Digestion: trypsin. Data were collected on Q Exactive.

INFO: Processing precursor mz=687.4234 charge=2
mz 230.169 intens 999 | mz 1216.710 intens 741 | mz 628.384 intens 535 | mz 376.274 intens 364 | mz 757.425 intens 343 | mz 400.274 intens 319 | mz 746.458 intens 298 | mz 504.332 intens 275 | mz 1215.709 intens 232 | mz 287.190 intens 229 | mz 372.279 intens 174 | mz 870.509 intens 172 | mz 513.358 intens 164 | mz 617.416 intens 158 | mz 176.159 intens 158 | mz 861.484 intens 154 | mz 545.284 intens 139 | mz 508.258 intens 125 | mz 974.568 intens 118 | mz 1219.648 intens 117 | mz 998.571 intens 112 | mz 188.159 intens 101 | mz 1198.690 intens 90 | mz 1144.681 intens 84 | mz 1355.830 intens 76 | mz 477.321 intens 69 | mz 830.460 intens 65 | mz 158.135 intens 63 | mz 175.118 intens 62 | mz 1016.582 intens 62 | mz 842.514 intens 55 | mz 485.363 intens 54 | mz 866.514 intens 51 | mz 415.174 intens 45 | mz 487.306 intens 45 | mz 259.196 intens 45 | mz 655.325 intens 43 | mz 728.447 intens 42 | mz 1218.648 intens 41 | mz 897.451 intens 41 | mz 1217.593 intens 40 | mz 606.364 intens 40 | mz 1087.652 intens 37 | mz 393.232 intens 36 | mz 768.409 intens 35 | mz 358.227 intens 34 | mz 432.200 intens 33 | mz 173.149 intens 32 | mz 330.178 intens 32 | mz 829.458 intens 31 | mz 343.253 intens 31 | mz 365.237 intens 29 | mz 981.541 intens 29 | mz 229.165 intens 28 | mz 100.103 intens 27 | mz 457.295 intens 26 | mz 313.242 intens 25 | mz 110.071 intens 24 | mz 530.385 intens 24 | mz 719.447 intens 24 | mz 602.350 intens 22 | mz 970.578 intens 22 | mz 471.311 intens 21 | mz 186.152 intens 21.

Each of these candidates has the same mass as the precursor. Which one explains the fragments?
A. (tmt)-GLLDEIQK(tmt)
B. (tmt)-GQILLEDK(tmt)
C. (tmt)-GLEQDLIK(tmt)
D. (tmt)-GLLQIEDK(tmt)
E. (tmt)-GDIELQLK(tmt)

Option: A; peptide: (tmt)-GLLDEIQK(tmt).

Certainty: almost certain
Fragment matches:
230.169 tag ion
259.196 a1
287.190 b1
372.279 a2
376.274 y1
400.274 b2
485.363 a3
487.306 y2-NH3
504.332 y2
513.358 b3
617.416 y3
628.384 b4
728.447 y4-H2O
746.458 y4
757.425 b5
842.514 a6
861.484 y5
870.509 b6
970.578 a7
974.568 y6
981.541 b7-NH3
998.571 b7
1087.652 y7